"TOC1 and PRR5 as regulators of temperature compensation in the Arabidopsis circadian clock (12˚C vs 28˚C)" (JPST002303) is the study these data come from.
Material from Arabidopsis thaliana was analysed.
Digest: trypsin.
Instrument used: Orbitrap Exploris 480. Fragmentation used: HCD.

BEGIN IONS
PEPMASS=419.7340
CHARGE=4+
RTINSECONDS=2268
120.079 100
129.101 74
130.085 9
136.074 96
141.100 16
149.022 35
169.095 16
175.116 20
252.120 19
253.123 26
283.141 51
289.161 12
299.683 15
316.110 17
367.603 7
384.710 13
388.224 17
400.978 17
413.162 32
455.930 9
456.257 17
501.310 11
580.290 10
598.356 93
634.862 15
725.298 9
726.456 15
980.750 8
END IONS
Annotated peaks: y1 +R (175.116); y2 +N (289.161); y3 +V (388.224); y4 +L (501.310); y5 +P (598.356); y5++ (299.683); y6 +K (726.456); y11++ (634.862); y12+++ +P (455.930); a2 (283.141); int(PA-CO) (141.100); int(PA) (169.095); int(AED) (316.110); int(PAED) (413.162); imm. F (120.079); imm. Y (136.074)
Proposed sequence: FYPAEDVKKPLVNR
Confidence in the match: firm, 99%
Modified residues: none
Formula: C78H122N20O21
Monoisotopic mass: 1674.9093 Da
Mass error: -1.5 ppm
Explained intensity: 69%
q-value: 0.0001
Residues whose order the peaks leave open: F1-Y2, A4-K8